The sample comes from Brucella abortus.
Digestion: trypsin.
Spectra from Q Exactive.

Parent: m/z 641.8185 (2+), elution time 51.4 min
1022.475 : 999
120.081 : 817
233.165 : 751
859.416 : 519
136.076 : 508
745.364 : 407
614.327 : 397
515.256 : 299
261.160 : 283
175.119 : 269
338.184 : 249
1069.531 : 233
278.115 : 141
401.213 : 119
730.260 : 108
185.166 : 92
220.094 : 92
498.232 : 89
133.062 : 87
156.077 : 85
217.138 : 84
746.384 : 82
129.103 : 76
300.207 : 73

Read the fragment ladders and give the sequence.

Precursor: m/z 641.8185; charge: 2+; neutral mass: 1281.622 Da.

y fragments, read from the C-terminus, starting with one water and one proton (19.018):
y1 175.119: +156.101 = R
y3 401.213: +226.094 = a gap consistent with E + P
y4 515.256: +114.043 = N
y5 614.327: +99.071 = V
y6 745.364: +131.037 = M
y7 859.416: +114.052 = N
y8 1022.475: +163.059 = Y
MH+ exceeds the last y ion by 260.15, corresponding to a gap consistent with F + L/I

That gives [gap 260.15]YNMVN[gap 226.094]R; these steps do not settle the rest.

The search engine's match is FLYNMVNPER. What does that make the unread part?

FL weighs 260.152, for the gap of 260.15.
PE weighs 226.095, for the gap of 226.094.
Whole peptide: calculated 1281.618 Da, measured 1281.622.

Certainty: almost certain
Peak labels: 175.119: y1 +R | 401.213: y3 +PE | 515.256: y4 +N | 614.327: y5 +V | 745.364: y6 +M | 859.416: y7 +N | 1022.475: y8 +Y | 261.160: b2 +FL | 498.232: y4-NH3 | 233.165: a2 | 278.115: int. YN | 120.081: immonium F | 136.076: immonium Y